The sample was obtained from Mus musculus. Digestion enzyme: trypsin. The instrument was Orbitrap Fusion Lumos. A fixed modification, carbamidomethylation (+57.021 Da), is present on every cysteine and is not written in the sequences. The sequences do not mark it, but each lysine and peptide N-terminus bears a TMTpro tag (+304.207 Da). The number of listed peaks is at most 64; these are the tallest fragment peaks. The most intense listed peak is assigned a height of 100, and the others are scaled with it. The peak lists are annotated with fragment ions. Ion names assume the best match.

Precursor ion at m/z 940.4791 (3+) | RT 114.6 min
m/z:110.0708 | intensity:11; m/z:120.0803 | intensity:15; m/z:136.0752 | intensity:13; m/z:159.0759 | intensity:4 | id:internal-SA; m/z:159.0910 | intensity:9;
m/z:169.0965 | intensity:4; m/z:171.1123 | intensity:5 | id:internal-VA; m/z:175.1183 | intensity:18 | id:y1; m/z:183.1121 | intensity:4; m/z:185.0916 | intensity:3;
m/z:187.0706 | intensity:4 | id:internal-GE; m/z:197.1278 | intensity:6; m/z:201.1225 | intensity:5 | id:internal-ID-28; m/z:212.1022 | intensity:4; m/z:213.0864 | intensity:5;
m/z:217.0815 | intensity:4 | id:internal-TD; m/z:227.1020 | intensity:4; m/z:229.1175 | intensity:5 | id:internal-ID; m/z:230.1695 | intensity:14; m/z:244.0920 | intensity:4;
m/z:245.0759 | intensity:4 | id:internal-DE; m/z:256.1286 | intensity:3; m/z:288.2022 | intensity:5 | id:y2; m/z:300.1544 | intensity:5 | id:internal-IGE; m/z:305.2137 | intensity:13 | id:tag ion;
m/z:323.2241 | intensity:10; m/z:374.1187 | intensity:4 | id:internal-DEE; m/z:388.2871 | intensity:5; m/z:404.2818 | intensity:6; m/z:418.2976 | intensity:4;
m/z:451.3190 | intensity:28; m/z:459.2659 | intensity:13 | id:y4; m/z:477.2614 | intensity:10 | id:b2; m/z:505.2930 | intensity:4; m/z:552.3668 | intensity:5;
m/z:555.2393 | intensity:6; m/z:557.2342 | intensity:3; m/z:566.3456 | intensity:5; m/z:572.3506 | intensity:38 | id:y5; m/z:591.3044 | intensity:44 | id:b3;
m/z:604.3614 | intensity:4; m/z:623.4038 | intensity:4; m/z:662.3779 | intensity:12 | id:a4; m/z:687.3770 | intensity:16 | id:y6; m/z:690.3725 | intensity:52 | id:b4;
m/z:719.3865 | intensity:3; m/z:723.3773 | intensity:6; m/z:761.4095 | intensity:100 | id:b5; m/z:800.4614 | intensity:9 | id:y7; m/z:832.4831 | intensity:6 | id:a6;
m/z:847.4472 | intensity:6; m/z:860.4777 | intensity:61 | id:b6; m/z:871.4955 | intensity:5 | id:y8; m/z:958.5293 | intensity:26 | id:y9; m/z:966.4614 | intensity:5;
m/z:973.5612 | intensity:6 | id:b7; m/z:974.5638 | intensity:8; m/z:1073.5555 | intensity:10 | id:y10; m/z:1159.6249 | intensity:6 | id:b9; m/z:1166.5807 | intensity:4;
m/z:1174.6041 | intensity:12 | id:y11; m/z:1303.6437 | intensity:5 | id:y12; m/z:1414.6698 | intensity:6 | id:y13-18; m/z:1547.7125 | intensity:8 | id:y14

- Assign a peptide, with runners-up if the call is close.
  GDNVAVIGEIDEETDSALDLGNIR [almost certain, 99%]

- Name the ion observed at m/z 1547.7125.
  That peak, m/z 1547.7125, is y14: the last 14 residues (DEETDSALDLGNIR), charge 1+.

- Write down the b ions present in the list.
  b2, b3, b4, b5, b6, b7 and b9.

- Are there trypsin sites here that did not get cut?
  Zero.

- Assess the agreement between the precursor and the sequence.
  Expected m/z 940.4792; deviation -0.1 ppm.